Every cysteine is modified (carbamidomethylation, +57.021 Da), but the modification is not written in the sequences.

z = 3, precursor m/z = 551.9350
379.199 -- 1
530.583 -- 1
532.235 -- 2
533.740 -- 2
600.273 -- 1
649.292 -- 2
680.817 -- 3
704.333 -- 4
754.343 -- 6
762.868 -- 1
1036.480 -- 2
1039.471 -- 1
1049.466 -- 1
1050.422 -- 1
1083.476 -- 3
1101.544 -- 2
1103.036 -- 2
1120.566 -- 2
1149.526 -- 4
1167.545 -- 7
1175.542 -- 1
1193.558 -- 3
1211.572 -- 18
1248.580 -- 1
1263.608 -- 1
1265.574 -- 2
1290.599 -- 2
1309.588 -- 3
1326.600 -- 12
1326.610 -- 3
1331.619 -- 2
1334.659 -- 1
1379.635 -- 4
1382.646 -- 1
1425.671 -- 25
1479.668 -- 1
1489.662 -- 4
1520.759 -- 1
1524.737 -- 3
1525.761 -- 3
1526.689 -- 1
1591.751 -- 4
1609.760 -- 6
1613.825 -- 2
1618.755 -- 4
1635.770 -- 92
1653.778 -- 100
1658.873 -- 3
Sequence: EVVDPTKCNLLAEK plus a potassium ion in place of a proton (+37.956 Da), site not determined (low, 40%) or none of these (low, 60%)
Neutral mass: 1652.783 Da
Assignments: 704.33 (y12-H2O++), 754.34 (b13++), 762.87 (y13++), 1193.56 (y10-H2O), 1211.57 (y10), 1309.59 (y11-NH3), 1326.61 (y11), 1425.67 (y12), 1489.66 (b13-H2O), 1524.74 (y13), 1653.78 (prec)

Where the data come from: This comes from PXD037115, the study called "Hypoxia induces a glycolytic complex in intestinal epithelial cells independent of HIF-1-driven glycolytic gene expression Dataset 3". In terms of species, the sample is from Homo sapiens. For digestion, trypsin was used. MS used: Q Exactive. Peaks come from MaxQuant's processed lists, in which most multiply charged fragments are given as 1+.